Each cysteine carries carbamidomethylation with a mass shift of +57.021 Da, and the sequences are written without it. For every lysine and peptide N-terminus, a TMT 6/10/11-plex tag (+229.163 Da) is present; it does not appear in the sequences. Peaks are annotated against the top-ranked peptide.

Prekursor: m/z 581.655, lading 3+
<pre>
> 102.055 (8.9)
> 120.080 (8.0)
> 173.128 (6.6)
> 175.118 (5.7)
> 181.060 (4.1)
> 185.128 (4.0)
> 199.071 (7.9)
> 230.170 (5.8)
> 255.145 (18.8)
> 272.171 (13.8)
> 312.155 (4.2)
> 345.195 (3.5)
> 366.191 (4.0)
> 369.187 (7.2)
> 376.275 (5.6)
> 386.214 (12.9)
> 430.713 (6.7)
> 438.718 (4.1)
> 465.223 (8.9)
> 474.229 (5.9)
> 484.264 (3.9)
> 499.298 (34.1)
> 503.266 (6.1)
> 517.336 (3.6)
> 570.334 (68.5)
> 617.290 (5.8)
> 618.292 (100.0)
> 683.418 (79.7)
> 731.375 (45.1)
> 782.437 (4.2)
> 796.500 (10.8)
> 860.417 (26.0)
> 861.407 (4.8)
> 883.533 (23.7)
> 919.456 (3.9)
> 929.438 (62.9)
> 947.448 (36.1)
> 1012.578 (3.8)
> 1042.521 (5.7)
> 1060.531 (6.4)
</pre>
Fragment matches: immonium E = 102.06 | y1 = 175.12 | LA internal = 185.13 | intact tag = 230.17 | y2-17 = 255.15 | y2 = 272.17 | b1 = 345.20 | y3-17 = 369.19 | y3 = 386.21 | y4 = 499.30 | b3 = 503.27 | y5 = 570.33 | b4 = 618.29 | y6 = 683.42 | b5 = 731.38 | y7 = 796.50 | b6 = 860.42 | y8 = 883.53 | a7 = 919.46 | b7-18 = 929.44 | b7 = 947.45 | y9 = 1012.58 | b8-18 = 1042.52 | b8 = 1060.53
Top candidate: DSADIESILALNPR (prob. 0.99)
Modifications: only the fixed ones | Bonds covered: 12 of 13 | Protein's organism: Felis catus | Order not fixed by the main ion series: S2-A3

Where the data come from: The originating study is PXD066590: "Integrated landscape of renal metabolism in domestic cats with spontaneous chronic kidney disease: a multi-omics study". The biological source of the sample is Felis catus. Sample conditions: material: kidney cortex. The proteins were cleaved with trypsin. Acquisition was done on Orbitrap Fusion Lumos.